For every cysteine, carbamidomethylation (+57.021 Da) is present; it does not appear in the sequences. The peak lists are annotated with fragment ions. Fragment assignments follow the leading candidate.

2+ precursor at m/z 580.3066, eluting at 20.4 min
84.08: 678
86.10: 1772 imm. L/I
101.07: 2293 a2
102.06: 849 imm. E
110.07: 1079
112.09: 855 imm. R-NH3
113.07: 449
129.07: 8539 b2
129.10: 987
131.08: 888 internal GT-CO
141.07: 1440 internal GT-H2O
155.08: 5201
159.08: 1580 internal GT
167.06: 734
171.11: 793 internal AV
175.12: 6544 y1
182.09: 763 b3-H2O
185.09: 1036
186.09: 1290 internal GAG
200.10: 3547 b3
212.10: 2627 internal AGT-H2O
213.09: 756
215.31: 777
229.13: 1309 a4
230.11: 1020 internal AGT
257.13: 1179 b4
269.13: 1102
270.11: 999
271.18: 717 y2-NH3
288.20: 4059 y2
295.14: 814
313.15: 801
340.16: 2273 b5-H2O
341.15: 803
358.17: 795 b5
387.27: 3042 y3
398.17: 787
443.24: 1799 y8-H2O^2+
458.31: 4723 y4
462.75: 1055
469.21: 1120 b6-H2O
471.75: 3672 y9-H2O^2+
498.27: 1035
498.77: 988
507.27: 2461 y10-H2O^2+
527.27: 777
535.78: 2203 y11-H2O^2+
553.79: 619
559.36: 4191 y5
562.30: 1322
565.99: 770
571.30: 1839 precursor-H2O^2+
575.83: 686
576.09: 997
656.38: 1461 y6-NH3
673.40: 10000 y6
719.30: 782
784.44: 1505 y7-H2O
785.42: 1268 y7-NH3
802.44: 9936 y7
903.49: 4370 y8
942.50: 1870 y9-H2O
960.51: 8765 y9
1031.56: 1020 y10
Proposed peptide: AGAGTENTAVIR (confidence 99%)
PTMs: none
Elemental formula: C47H82N16O18
Calculated mass: 1158.5993 Da
Precursor mass error: -0.6 ppm
Intensity explained: 81%
Backbone bonds with an ion: 10 of 11
Taxon: Frankia alni
Neutral mass: 1158.599 Da

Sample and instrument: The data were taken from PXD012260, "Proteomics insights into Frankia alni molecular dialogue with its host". The sample comes from Frankia alni ACN14a. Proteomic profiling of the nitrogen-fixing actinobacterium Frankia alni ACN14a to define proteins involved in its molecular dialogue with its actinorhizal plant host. The sample: strain: ACN14a. Protease used: trypsin. What were the spectra measured on? Q Exactive.